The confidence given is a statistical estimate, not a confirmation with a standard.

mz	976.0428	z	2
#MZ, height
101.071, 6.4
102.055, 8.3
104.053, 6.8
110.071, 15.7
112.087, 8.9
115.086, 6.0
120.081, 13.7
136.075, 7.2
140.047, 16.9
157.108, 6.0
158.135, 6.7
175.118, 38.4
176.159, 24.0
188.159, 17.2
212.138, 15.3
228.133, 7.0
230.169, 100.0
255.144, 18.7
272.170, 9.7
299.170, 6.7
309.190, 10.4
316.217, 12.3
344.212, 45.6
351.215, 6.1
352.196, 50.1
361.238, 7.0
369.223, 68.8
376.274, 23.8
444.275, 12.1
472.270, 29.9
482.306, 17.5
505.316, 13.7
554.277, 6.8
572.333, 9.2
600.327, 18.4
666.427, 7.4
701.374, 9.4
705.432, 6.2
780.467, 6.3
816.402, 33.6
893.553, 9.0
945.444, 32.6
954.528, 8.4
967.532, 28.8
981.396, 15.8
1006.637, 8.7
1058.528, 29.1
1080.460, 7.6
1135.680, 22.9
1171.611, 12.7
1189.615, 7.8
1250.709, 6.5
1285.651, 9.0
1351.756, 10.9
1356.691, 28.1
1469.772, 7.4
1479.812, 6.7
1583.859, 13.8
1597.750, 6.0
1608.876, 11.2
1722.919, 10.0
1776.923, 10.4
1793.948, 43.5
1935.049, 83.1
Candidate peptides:
1) (tmt)-NQQTDEILNAILPPR (confidence 0.99)
Calculated monoisotopic mass: 1950.0737 Da | Precursor error: -1.4 ppm | Cleavages seen: 14 of 14 | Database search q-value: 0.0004 | Protein: 33 kDa inner dynein arm light chain, axonemal (NEMVEDRAFT_v1g234328, A7RQ98) | Protein's organism: Nematostella vectensis | Neutral mass: 1950.071 Da | Order not shown by the fragments: none
Fragment assignments:
101.07 → imm. Q
102.06 → imm. E
112.09 → imm. R-NH3
157.11 → y1-H2O+
175.12 → y1+
228.13 → int(LN)
230.17 → whole tag
255.14 → y2-NH3+
272.17 → y2+
299.17 → int(LNA)
316.22 → a1+
344.21 → b1+
351.22 → y3-H2O+
352.20 → y3-NH3+
369.22 → y3+
444.28 → a2+
472.27 → b2+
482.31 → y4+
572.33 → a3+
600.33 → b3+
666.43 → y6+
701.37 → b4+
780.47 → y7+
816.40 → b5+
893.55 → y8+
945.44 → b6+
967.53 → precursor-NH3++
1006.64 → y9+
1058.53 → b7+
1135.68 → y10+
1171.61 → b8+
1250.71 → y11+
1285.65 → b9+
1351.76 → y12+
1356.69 → b10+
1469.77 → b11+
1479.81 → y13+

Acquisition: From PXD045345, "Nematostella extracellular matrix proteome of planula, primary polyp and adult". Species: Nematostella vectensis. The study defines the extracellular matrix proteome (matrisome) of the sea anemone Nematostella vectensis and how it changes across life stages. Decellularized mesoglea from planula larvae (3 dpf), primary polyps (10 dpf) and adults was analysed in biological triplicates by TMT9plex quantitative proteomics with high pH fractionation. Sample conditions: material: decellularized mesoglea (extracellular matrix). The protein sample was treated with trypsin for digestion. Mass spectrometer: Q Exactive.